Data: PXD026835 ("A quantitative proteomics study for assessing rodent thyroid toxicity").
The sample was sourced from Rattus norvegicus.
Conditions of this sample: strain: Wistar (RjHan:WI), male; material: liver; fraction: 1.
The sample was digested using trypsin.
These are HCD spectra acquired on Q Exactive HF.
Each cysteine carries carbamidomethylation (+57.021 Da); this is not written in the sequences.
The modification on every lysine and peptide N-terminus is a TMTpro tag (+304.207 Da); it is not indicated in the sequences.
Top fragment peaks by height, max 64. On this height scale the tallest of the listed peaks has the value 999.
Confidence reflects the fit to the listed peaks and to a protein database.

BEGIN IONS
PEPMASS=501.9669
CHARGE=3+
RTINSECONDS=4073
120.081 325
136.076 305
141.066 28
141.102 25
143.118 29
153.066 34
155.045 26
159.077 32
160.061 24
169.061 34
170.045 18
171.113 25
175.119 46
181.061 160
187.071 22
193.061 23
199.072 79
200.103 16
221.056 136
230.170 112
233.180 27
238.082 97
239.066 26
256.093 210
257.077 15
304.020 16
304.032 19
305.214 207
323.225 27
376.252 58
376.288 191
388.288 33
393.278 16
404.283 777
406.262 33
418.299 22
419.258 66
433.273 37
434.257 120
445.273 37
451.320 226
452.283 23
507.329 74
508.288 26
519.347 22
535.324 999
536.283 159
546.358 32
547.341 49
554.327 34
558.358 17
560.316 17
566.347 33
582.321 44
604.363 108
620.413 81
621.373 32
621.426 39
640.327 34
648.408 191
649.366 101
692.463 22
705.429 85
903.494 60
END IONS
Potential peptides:
#1 ACLYAGIK, firm
Modifications: only the fixed ones
Formula: C56[13C]14H116N12[15N]4O17S
Monoisotopic mass: 1502.8776 Da
Error: +0.8 ppm
Backbone bonds with an ion: 6 of 7
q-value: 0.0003
Taxon: Rattus norvegicus
Precursor neutral mass: 1502.879 Da
Peak annotations: immonium Y (136.08); y1 (451.32); tag ion (305.21); b2 (536.28); b3 (649.37); b1 (376.25); y3 (621.43); a3 (621.37); a2 (508.29); y4 (692.46)